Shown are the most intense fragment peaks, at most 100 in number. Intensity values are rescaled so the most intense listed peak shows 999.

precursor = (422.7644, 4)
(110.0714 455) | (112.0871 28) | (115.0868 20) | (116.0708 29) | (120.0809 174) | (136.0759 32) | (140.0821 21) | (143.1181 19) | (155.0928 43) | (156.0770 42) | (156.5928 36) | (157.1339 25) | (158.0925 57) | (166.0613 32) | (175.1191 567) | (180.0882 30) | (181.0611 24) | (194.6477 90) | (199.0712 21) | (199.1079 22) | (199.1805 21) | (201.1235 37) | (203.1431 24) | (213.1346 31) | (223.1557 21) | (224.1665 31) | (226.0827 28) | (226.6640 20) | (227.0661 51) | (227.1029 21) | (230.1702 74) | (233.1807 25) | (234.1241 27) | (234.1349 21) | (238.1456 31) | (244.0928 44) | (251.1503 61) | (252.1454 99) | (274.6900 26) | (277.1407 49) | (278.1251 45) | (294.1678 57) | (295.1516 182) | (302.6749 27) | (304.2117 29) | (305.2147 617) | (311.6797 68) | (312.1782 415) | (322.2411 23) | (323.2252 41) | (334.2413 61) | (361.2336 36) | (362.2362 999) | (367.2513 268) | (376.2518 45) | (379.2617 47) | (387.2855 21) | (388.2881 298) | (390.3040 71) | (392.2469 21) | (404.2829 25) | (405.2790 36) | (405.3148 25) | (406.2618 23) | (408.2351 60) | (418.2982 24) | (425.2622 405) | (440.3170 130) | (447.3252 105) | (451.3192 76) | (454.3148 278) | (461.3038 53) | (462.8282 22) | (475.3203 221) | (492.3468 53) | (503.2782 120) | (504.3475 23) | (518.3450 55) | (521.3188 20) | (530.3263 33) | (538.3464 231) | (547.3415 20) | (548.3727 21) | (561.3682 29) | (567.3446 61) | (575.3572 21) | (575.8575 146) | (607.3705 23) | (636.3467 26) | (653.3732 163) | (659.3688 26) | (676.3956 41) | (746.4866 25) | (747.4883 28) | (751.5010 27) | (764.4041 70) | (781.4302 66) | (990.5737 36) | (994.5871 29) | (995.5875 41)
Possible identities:
- [+304.2071]-GIK[+304.2071]QDLIHR | very high, 99%
Mods: a TMTpro tag on the N-terminus and a TMTpro tag on K3
Formula: C63[13C]14H132N18[15N]4O19
Protein match: SAP domain-containing ribonucleoprotein (SARNP, P82979)
Location: 29-37
Protein's organism: Homo sapiens
Neutral mass: 1687.028 Da
Order taken from the database: none
Fragment assignments: y1 = 175.1191, y2 = 312.1782, y2^2 = 156.5928, y3 = 425.2622, y3^2 = 213.1346, y4 = 538.3464, y5 = 653.3732, y6 = 781.4302, y7^2 = 607.3705, b1 = 362.2362, b2 = 475.3203, b3^2 = 454.3148, b4^2 = 518.3450, b5^2 = 575.8575, y1-17 = 158.0925, y2-18 = 294.1678, y2-17 = 295.1516, y3-17 = 408.2351, y4-17 = 521.3188, y5-17 = 636.3467, y6-17 = 764.4041, b5-17^2 = 567.3446, a1 = 334.2413, a2 = 447.3252, IH-28 internal = 223.1557, QD internal = 244.0928, IH internal = 251.1503, K[+304.2071]Q internal = 561.3682, K[+304.2071]QD internal = 676.3956, Imm-H = 110.0714, Imm-R-17 = 112.0871, intact tag = 305.2147

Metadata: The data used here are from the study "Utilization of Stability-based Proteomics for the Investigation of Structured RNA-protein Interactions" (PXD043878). Biological source: Homo sapiens. Conditions of this sample: strain: LNCaP; material: nuclear lysate. Digest: trypsin. Recorded with HCD fragmentation (instrument: Orbitrap Exploris 480).